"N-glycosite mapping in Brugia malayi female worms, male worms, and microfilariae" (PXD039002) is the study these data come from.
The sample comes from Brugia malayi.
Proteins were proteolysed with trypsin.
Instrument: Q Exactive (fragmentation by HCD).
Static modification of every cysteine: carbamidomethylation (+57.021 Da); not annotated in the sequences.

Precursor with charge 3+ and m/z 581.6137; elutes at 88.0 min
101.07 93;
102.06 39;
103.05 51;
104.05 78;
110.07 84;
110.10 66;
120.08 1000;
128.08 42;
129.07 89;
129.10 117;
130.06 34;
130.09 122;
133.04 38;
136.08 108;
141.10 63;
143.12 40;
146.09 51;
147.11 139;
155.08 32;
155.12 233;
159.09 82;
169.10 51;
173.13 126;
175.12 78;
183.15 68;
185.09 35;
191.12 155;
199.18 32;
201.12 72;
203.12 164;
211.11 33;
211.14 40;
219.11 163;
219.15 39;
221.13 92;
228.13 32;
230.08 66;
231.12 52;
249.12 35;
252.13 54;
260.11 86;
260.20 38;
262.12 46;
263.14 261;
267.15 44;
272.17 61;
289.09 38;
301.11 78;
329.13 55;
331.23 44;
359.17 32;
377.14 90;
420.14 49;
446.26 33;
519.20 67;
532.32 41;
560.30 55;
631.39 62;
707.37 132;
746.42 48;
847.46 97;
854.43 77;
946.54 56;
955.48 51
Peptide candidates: {"VMQCPATTFFNDAIK": 0.99}
Chemical formula: C77H119N19O23S2
Precursor mass error: +1.4 ppm
Explained intensity: 46%
Bonds covered: 11 of 14
Matched peaks:
101.07 → Q immonium
104.05 → M immonium
120.08 → F immonium
129.10 → y1-H2O+
130.09 → y1-NH3+
133.04 → C(cam) immonium
147.11 → y1+
203.12 → a2+
231.12 → b2+
260.20 → y2+
301.11 → int(NDA)
329.13 → int(CPA)
331.23 → y3+
359.17 → b3+
377.14 → int(FND)
420.14 → int(MQC)
446.26 → y4+
519.20 → b4+
560.30 → y5+
707.37 → y6+
854.43 → y7+
955.48 → y8+